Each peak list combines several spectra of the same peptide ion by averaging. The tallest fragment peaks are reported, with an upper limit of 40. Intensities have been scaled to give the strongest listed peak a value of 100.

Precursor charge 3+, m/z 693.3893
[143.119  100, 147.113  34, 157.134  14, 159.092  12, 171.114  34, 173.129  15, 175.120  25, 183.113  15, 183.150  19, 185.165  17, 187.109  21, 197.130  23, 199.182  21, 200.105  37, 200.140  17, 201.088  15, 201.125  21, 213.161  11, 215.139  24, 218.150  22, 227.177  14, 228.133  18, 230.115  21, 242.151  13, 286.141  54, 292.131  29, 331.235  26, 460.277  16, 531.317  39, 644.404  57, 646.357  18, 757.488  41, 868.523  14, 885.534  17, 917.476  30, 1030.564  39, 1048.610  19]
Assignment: GIDVGAKFEIYQLIAELAK
Probability: 99%
Other possibilities: n/a
Elemental formula: C97H156N22O28
Backbone bonds with an ion: 12 of 18
Explained peaks:
143.119  a2
147.113  y1
171.114  b2
199.182  int(LI-28)
200.140  y2-18
201.088  int(AE)
201.125  y2-17
218.150  y2
227.177  int(LI)
228.133  int(VGA)
242.151  int(QL)
286.141  b3
292.131  int(YQ)
331.235  y3
460.277  y4
531.317  y5
644.404  y6
757.488  y7
868.523  y8-17
885.534  y8
917.476  b9
1030.564  b10
1048.610  y9

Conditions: Biological source: Escherichia coli. Tandem mass spectra were obtained by HCD.